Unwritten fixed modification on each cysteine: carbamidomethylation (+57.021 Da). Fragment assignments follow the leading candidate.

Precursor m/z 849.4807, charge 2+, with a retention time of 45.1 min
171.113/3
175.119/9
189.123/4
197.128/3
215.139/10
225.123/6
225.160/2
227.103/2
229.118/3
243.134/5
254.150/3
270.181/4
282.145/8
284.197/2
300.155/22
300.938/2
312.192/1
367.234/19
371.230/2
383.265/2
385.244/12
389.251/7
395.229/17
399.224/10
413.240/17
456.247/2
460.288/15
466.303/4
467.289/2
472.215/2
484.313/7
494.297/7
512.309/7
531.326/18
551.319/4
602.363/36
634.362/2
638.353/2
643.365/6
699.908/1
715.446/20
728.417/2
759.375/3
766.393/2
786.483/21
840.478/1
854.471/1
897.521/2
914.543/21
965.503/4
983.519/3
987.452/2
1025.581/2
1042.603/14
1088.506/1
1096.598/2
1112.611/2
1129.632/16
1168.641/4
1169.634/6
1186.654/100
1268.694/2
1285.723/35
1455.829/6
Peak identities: 175.119 -> y1 | 389.251 -> y2 | 460.288 -> y3 | 531.326 -> y4 | 602.363 -> y5 | 715.446 -> y6 | 786.483 -> y7 | 914.543 -> y8 | 1042.603 -> y9 | 1129.632 -> y10 | 1186.654 -> y11 | 1285.723 -> y12 | 643.365 -> y12++ | 699.908 -> y13++ | 1455.829 -> y14 | 728.417 -> y14++ | 243.134 -> b2 | 300.155 -> b3 | 413.240 -> b4 | 512.309 -> b5 | 983.519 -> b10 | 1096.598 -> b11 | 897.521 -> y8-NH3 | 1025.581 -> y9-NH3 | 1112.611 -> y10-NH3 | 1168.641 -> y11-H2O | 1169.634 -> y11-NH3 | 1268.694 -> y12-NH3 | 634.362 -> y12-H2O++ | 225.123 -> b2-H2O | 282.145 -> b3-H2O | 395.229 -> b4-H2O | 494.297 -> b5-H2O | 551.319 -> b6-H2O | 638.353 -> b7-H2O | 965.503 -> b10-H2O | 215.139 -> a2 | 385.244 -> a4 | 484.313 -> a5 | 840.478 -> prec-H2O++ | 171.113 -> int(IG) | 270.181 -> int(GLV) | 284.197 -> int(IGL) | 383.265 -> int(IGLV)
Likeliest peptide: EIGLVGSQQAIAAAK[+86.0368]R
ID confidence: 0.90
Modifications: hydroxyisobutyrylation on K15; Elemental formula: C73H128N22O24; Theoretical neutral mass: 1696.9472 Da; Precursor error: -0.2 ppm; Share of listed intensity explained: 88%

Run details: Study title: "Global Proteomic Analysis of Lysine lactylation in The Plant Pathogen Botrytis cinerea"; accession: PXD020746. Mycelia grown in YEPD, lysed in urea buffer, TCA/acetone precipitated, trypsin digested, high-pH reverse-phase fractionated, anti-lactyllysine immunoaffinity enriched; nanoLC C18 reversed-phase, Q Exactive Orbitrap data-dependent MS/MS. The digesting enzyme was trypsin. Setup: Q Exactive HF, HCD.